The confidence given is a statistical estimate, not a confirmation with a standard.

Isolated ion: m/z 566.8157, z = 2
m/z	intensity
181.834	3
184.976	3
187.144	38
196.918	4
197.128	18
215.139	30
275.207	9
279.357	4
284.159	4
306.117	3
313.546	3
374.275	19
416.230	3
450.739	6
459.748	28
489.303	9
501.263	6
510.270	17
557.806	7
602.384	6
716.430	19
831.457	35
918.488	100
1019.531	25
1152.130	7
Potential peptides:
1. LTSN[+0.9840]NIDVKK [near certain]
Precursor mass error: +2.9 ppm
Protein match: Apolipoprotein D (APOD, P05090)
Taxon: Homo sapiens
Neutral mass: 1131.617 Da
Residues the ladder does not order: none
Labelled peaks: y2 (275.207) | y3 (374.275) | y4 (489.303) | y5 (602.384) | y6 (716.430) | y7 (831.457) | y7++ (416.230) | y8 (918.488) | y8++ (459.748) | y9 (1019.531) | y9++ (510.270) | b2 (215.139) | y8-H2O++ (450.739) | y9-H2O++ (501.263) | b2-H2O (197.128) | b3-H2O (284.159) | a2 (187.144) | precursor-H2O++ (557.806)

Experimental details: Sample origin: Homo sapiens. Experimental condition: material: cerebrospinal fluid microvesicles. Precursor fragmentation: HCD.